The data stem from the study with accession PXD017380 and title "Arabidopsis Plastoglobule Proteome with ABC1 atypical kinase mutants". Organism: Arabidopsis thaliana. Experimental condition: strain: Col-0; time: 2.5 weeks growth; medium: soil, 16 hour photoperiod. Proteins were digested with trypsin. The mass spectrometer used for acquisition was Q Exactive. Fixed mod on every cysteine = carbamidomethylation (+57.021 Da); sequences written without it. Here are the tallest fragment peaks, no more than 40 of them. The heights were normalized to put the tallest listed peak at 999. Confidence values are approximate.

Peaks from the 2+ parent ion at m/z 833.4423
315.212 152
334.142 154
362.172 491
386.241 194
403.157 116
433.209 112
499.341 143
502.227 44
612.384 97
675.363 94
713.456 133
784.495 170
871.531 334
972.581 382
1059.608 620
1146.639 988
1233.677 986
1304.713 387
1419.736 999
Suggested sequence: VFDASSSTSATLLAAPK
ID confidence: 0.99
Competing matches: none
Molecular formula: C73H120N18O26
Calculated monoisotopic mass: 1664.8621 Da
Precursor mass error: +4.8 ppm
Share of listed intensity explained: 91%
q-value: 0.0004
Neutral mass: 1664.870 Da
Stretches of unproven order: V1-F2, T11-L13, A14-K17
Assigned peaks: 1419.736 = y15 | 1146.639 = y12 | 1233.677 = y13 | 1059.608 = y11 | 362.172 = b3 | 1304.713 = y14 | 972.581 = y10 | 871.531 = y9 | 386.241 = y4 | 784.495 = y8 | 334.142 = internal FDA | 713.456 = y7 | 433.209 = b4 | 502.227 = b5-H2O